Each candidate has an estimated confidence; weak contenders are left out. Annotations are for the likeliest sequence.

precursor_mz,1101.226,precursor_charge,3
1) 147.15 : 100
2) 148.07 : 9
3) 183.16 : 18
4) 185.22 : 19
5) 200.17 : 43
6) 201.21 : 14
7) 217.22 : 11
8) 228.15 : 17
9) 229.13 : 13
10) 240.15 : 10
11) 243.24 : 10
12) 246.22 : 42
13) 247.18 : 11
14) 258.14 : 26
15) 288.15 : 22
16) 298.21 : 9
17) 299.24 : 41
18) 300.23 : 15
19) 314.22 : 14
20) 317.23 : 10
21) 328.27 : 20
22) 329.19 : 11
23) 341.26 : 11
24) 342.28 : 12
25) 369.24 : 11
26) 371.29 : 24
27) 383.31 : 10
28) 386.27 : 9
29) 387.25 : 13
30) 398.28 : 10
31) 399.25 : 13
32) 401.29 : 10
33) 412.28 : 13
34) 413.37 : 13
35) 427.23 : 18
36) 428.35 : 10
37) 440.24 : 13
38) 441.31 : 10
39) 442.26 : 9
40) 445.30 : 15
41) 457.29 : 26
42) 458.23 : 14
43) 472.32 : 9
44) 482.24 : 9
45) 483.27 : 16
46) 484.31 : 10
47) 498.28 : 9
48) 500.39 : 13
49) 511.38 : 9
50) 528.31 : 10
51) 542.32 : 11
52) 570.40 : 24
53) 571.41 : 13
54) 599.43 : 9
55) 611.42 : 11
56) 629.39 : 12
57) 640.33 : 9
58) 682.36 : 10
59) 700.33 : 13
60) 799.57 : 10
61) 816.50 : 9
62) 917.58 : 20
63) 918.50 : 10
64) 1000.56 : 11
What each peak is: 147.15: y(1)+ +Q, 246.22: y(2)+ +V, 317.23: y(3)+ +A, 445.30: y(4)+ +Q, 200.17: b(2)+ +AQ, 328.27: b(3)+ +Q, 457.29: b(4)+ +E, 570.40: b(5)+ +L, 228.15: y(2)-H2O+, 299.24: y(3)-H2O+, 183.16: b(2)-NH3+, 440.24: b(4)-NH3+, 640.33: b(6)-NH3+, 542.32: a(5)+
Rank 1: AQQELSSATTEEDKAAATIAIEVSEALVQAVQ (fairly confident)
Mods: none
Formula: C139H233N37O55
Calculated monoisotopic mass: 3300.6573 Da
Explained intensity: 39%
Backbone bonds with an ion: 8 of 31
Species: Apis mellifera
Order not shown by the fragments: A1-Q2, S6-V28

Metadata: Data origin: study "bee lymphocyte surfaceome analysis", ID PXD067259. Species: Apis mellifera. Enzyme used for proteolysis: trypsin. The mass spectrometer used was Orbitrap Exploris 240, with HCD as the fragmentation method. Expect fragment mass errors of up to 0.5 m/z.